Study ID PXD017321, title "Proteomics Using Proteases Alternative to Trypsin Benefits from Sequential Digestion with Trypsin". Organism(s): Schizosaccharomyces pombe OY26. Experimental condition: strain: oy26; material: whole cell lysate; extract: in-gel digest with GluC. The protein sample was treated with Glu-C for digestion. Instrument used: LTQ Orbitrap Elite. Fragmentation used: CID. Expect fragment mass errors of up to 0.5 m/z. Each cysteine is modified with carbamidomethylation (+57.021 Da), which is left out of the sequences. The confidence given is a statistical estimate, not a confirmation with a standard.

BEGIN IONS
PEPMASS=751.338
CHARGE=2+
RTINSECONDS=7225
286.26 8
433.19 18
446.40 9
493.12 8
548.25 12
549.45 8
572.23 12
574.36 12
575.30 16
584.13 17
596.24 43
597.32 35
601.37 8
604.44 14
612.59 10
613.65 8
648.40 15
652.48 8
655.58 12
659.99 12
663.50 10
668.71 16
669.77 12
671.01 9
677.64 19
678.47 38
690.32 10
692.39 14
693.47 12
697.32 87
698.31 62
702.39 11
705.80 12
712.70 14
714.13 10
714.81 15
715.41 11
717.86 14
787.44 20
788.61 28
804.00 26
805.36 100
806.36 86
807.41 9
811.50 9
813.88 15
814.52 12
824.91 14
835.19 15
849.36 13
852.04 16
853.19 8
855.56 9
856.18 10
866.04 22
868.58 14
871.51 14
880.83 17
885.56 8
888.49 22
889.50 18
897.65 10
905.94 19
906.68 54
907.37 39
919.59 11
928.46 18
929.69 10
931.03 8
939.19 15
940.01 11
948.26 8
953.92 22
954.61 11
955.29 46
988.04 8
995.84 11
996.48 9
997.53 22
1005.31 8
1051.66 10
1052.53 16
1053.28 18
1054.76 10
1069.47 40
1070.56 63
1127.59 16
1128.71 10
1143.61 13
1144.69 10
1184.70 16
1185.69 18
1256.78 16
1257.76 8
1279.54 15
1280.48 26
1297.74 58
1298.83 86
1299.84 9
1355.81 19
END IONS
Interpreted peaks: y5 at 596.24, y6 at 697.32, y10 at 1069.47, b5 at 548.25, b8 at 805.36, y8-H2O at 849.36, b12-H2O at 1279.54, y4 or b4 at 433.19
Top candidate: FDLGDSGLTYDIGE [99%]
Mods: none
Molecular formula: C66H96N14O26
Bond coverage: 4 of 13
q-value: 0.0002
Source protein: Probable sulfite reductase [NADPH] flavoprotein component (SPCC584.01c, Q09878)
Position in protein: 649-662
Taxon: Schizosaccharomyces pombe
Observed mass: 1500.661 Da